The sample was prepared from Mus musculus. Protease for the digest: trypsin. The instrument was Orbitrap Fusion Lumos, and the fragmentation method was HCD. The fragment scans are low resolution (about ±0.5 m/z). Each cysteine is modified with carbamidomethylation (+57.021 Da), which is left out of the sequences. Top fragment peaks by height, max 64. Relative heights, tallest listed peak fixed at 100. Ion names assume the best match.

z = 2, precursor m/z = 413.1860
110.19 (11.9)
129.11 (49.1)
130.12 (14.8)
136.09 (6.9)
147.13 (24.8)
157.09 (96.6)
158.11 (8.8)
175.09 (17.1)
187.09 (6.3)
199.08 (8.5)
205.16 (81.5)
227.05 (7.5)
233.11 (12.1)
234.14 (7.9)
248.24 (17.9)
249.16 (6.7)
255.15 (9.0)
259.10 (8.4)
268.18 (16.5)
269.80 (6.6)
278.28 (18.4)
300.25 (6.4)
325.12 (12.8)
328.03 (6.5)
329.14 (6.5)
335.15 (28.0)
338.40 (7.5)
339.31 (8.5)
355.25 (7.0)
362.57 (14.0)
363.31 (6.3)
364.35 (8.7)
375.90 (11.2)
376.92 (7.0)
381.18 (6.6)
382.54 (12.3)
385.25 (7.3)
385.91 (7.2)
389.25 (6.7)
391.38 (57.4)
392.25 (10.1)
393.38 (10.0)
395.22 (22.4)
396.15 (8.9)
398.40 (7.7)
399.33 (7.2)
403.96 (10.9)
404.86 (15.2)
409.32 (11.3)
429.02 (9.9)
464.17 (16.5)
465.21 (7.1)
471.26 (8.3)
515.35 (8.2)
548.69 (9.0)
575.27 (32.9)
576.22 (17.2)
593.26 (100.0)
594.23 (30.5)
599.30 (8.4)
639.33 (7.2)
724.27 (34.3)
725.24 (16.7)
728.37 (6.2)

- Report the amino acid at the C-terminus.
  It is lysine (K).

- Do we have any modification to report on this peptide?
  Nope.

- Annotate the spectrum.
  593.26 (y5), 205.16 (a2), 129.11 (y1-H2O), 724.27 (y6), 594.23 (y5 isotope), 335.15 (y3), 147.13 (y1), 248.24 (y2), 725.24 (y6 isotope), 464.17 (y4), 233.11 (b2), 465.21 (y4 isotope)

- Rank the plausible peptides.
    TMEESTK (0.99)

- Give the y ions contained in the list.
  y1, y2, y3, y4, y5 and y6.

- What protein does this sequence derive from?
  La-related protein 7 (Larp7, Q05CL8), residues 8 to 14.